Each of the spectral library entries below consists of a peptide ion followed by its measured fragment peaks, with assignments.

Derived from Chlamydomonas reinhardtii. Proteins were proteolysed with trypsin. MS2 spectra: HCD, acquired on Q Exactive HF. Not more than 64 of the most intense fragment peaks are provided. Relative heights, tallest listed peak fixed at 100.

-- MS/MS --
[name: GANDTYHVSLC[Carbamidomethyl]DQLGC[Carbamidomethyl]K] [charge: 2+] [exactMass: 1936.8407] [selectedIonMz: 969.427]
#mass	Relative %	annotation
101.0715	16	a2
104.8268	11
107.2527	11
110.0716	28	H immonium
120.0814	10
127.0391	15
129.1021	16	y1-H2O
130.0872	12	y1-NH3
136.0747	16	Y immonium
140.7461	10
145.0369	11
145.0490	27
147.1015	40
147.1124	23	y1
169.1335	16
175.1192	23
181.3480	11
183.0655	18
185.0928	15
197.1280	20
198.6071	11
228.1342	23
254.1480	15
255.1232	20
307.1421	17	y2
364.1647	39	y3
381.2139	20
384.1538	12
477.2483	23	y4
551.3155	13
588.2822	17	y5-NH3
622.3559	14
682.3154	18
718.3266	17
726.3161	15
754.8954	35
755.3797	100
759.3128	24	b7
842.4066	45
846.9296	30
858.3660	30	b8
880.3521	15	y7
913.4446	37
1000.4686	43
1014.4479	20
1071.5165	57
1080.4683	38	y9
1142.5579	79
1144.5341	21
1179.5386	16	y10
1255.6288	20
1312.6371	51
1316.5914	17	y11
1317.5990	24	y11+i
1340.6722	59
1341.6490	46
1508.7794	23
1509.7533	15
Confidence: 99%

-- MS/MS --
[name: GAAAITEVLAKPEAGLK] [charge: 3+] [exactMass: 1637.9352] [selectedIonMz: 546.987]
#mass	Relative %	annotation
101.0713	82	a2
102.0556	10	E immonium
110.0716	53
115.0869	24	int(AA-CO)
120.0810	15
127.0864	10
129.0659	100	b2
129.1023	40	y1-H2O
130.0863	19	y1-NH3
143.0816	16	int(AA)
143.1178	8
147.1128	25	y1
155.0813	60
157.1335	29	int(AI-CO)
159.0918	13
169.0968	10
175.1188	15
185.1288	18	int(AI)
187.0714	9
187.1438	10	int(IT-CO)
197.1282	13	int(IT-H2O)
200.1027	94	b3
200.1383	10	int(AK)
203.1025	13	int(TE-CO)
215.1385	16	int(IT)
226.1182	13
231.0974	51	int(TE)
239.1138	18
243.1451	20	a4
268.1648	9
271.1396	33	b4
284.1961	10	int(VLA)
326.1716	15	int(ITE-H2O)
330.1654	34	int(TEV)
344.1813	10	int(ITE)
388.2166	8
388.2599	16
393.1880	8
397.2072	8
443.2508	12	int(ITEV)
468.2449	10	int(PEAGL)
473.2385	13
513.3214	23	y10(2+)
514.2906	8
526.2256	14
543.2530	8
551.2919	13
577.8437	15	y11(2+)
596.3472	10
614.3500	75	y6
622.3313	18
628.3659	49	y12(2+)
684.9087	17	y13(2+)
720.4267	9	y14(2+)
742.4445	26	y7
808.4095	22
813.4813	48	y8
926.5651	49	y9
945.4596	8
1025.6307	20	y10
1026.6467	10
1155.6293	10
1255.7423	9
1256.7157	9
Confidence: 99%